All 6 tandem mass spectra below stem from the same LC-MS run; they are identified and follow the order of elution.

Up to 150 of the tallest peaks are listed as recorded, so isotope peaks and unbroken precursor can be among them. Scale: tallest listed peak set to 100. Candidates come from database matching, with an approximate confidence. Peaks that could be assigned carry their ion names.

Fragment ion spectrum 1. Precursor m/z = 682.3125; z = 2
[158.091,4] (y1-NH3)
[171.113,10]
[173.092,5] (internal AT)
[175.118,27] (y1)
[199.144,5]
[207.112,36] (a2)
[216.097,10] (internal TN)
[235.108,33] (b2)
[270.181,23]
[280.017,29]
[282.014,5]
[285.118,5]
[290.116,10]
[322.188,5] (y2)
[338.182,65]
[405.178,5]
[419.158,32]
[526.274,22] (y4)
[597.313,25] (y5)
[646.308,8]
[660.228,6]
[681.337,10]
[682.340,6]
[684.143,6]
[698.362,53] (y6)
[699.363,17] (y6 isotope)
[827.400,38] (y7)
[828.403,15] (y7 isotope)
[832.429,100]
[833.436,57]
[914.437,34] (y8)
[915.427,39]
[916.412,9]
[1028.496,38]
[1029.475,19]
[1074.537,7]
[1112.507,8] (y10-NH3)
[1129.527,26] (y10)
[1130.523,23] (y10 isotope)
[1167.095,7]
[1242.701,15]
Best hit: YATNSETAGFFR [90%]
PTMs: none
Protein match: Probable M18 family aminopeptidase 2 (apeB, Q9HYZ3)

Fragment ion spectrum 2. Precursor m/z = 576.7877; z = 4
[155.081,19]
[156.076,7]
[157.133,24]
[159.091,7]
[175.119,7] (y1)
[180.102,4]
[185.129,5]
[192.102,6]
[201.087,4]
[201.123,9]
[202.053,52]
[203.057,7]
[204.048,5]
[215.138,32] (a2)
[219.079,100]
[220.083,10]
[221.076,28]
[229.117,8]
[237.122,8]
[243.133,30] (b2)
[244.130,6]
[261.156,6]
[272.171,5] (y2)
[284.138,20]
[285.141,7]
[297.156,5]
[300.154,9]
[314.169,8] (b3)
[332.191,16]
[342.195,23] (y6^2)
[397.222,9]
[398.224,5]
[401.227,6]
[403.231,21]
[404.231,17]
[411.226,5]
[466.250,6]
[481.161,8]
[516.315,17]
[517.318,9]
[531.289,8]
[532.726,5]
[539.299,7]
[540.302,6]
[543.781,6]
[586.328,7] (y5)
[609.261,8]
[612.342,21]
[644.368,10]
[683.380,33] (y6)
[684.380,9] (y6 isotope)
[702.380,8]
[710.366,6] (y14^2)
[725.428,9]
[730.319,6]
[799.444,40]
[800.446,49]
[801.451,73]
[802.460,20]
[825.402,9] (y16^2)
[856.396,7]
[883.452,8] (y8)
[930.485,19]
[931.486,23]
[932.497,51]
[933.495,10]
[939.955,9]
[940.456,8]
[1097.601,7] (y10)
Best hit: LEALDLDDGGHATLAEPGEKPR [90%]
PTMs: none
Protein match: Bacterial virulence domain-containing protein (PA0919, Q9I538)

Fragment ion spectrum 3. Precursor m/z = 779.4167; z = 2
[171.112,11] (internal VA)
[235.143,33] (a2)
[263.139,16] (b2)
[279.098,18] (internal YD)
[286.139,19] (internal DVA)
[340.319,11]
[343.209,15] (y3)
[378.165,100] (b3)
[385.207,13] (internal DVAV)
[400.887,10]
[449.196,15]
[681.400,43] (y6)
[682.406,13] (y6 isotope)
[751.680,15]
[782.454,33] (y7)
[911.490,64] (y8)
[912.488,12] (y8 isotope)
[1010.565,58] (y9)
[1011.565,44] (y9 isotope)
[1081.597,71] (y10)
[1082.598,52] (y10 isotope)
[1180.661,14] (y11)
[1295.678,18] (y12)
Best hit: VYDVAVETPLQPAR [99%]
PTMs: none
Protein match: L-threonine dehydratase (ilvA1, Q9I6G0)

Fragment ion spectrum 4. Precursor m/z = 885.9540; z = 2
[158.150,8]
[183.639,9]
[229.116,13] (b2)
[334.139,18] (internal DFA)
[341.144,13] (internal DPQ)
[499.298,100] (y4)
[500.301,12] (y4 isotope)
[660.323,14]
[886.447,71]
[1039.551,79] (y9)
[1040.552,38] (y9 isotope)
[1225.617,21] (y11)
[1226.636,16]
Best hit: LDFAVDAPLNTDPQVR [90%]
PTMs: none
Protein match: Probable transcriptional regulator (PA2551, Q9I0T3)

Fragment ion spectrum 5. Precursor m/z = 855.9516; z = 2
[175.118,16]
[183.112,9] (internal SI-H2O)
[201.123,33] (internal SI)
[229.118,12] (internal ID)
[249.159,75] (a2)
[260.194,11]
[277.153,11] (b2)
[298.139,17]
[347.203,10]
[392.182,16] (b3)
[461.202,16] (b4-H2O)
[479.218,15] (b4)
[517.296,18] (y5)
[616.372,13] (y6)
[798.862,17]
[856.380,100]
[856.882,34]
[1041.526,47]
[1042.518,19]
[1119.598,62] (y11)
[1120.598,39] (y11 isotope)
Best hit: YIDSIGVAEFVALADK [90%]
PTMs: none
Protein match: Fatty acid oxidation complex subunit alpha (fadB, Q9HZJ2)

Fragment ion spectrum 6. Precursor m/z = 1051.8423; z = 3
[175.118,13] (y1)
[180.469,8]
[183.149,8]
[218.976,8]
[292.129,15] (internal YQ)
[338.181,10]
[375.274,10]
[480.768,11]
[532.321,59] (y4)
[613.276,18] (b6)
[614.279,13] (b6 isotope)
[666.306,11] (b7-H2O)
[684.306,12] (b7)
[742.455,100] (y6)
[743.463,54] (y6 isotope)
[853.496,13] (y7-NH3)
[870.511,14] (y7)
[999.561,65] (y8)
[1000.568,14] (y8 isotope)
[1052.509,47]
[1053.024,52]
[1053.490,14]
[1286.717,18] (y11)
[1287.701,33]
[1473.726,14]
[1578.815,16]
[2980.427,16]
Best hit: SPEDALASLDDFSEVYQTSVEQPLPLFR [90%]
PTMs: none
Protein match: DUF934 domain-containing protein (PA1837, Q9I2Q8)

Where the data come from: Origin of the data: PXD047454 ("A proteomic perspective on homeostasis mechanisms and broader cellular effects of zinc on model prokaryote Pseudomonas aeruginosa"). The sample originates from Pseudomonas aeruginosa PAO1. Conditions of this sample: material: cells; medium: M9 minimal medium; time: 16 h (mid-log phase). Digest: trypsin. MS instrument: Q Exactive.